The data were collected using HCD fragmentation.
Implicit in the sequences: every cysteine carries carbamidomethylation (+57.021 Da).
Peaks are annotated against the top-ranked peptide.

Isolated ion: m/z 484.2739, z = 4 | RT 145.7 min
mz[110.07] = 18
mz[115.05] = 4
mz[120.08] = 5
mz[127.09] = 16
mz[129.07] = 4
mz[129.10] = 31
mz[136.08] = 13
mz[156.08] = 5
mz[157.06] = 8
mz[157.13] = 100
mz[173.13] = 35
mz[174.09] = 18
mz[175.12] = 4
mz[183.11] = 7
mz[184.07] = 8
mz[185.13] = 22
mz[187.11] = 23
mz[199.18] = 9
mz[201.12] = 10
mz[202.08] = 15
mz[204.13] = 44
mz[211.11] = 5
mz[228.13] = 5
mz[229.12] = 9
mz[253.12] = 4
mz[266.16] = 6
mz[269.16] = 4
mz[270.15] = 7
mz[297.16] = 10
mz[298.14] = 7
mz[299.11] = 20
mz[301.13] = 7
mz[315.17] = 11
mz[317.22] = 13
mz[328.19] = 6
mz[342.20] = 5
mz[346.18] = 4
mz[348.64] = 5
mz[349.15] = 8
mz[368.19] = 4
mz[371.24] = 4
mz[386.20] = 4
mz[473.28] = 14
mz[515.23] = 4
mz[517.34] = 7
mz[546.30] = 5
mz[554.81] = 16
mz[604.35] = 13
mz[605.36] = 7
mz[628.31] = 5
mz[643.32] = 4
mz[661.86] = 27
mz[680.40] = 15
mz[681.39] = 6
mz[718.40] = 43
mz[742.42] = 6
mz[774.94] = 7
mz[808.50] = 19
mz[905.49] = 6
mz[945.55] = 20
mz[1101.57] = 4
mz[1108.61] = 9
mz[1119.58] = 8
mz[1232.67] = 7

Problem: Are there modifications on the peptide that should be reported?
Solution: No.

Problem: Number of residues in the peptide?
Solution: It has 17 residues.

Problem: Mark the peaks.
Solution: y2 204.13 | y3 317.22 | y5 517.34 | y6 680.40 | y7 808.50 | y8 945.55 | y8(2+) 473.28 | y9 1108.61 | y9(2+) 554.81 | y10(2+) 604.35 | y11(2+) 661.86 | y12(2+) 718.40 | y13(2+) 774.94 | b2 185.13 | b4 386.20 | y2-NH3 187.11 | y9-NH3(2+) 546.30 | b4-H2O 368.19 | a2 157.13 | int SI-CO 173.13 | int NS-CO 174.09 | int SI-H2O 183.11 | int NS-H2O 184.07 | int SI 201.12 | int NS 202.08 | int LN 228.13 | int ID 229.12 | int HK 266.16 | int LNS-H2O 297.16 | int YH 301.13 | int LNS 315.17 | int IDV 328.19 | int IID 342.20 | int DVYH 515.23 | immonium H 110.07 | immonium Y 136.08

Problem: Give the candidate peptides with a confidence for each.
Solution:
1. ALNSIIDVYHKYSLIKG (confidence 99%)

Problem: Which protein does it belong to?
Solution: Protein S100-A8 (S100A8, P05109), residues 8 to 24.

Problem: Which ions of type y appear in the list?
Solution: y2, y3, y5, y6, y7, y8, y9, y10, y11, y12 and y13.

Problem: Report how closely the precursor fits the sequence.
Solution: The calculated m/z is 484.2741, so the error is -0.4 ppm.

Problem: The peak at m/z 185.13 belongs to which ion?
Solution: That peak, m/z 185.13, is b2: the first 2 residues (AL), charge 1+.